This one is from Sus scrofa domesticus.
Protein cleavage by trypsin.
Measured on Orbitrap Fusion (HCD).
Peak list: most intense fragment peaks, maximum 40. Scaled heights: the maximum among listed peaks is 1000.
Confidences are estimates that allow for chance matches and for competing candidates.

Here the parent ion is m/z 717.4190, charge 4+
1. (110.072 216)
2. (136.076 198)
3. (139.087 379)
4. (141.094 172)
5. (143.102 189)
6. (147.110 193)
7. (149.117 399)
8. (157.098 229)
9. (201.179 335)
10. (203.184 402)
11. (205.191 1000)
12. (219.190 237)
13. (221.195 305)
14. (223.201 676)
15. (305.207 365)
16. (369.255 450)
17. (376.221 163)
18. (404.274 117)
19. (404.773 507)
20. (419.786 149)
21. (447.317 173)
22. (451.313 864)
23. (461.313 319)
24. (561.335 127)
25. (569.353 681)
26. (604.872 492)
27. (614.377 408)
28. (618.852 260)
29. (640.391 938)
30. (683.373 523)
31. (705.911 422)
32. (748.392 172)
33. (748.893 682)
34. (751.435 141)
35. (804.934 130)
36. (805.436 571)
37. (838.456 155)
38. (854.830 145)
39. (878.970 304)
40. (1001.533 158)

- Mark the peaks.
  y1 +K[iTRAQ8plex] = 451.31, b1^2 +[iTRAQ8plex]-K[iTRAQ8plex] = 369.26, b2^2 +A = 404.77, b3^2 +I = 461.31, b5^2 +TD = 569.35, b6^2 +A = 604.87, b7^2 +A = 640.39, b8^2 +M = 705.91, whole tag = 305.21

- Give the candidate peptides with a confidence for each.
  [iTRAQ8plex]-K[iTRAQ8plex]AITDAAMMAEELK[iTRAQ8plex]K[iTRAQ8plex] - firm